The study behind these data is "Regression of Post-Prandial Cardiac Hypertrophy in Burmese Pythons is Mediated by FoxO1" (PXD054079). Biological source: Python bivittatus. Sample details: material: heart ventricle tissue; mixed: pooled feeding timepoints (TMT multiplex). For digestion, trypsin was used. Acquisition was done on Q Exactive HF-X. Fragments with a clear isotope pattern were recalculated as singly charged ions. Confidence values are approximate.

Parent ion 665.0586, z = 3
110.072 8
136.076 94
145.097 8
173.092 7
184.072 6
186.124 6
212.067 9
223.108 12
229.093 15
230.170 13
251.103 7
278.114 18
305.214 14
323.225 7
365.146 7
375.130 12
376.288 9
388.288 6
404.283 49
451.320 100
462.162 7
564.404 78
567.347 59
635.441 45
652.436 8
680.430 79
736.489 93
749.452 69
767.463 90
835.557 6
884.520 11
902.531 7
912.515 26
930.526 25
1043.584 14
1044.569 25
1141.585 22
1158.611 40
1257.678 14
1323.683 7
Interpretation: [TMTpro]-VYLSYNNVTALK[TMTpro] [near certain]
PTMs: a TMTpro tag on the N-terminus and a TMTpro tag on K12
Calculated mass: 1992.1541 Da
Cleavages seen: 11 of 11
Measured neutral mass: 1992.154 Da
Residues whose order the peaks leave open: none
Fragment assignments:
y1	451.320
Imm-Y	136.076
y4	736.489
b4	767.463
b3	680.430
y2	564.404
b4-H2O	749.452
b2	567.347
b1	404.283
y3	635.441
b7	1158.611
b5-H2O	912.515
b5	930.526
b6	1044.569
b7-NH3	1141.585
int YN	278.114
int NN	229.093
cleaved tag	305.214
b8	1257.678
int SY-CO	223.108
a1	376.288
a3	652.436
int TA-CO	145.097
int SYN	365.146
a5	902.531
int SY	251.103
int TA	173.092
y5	835.557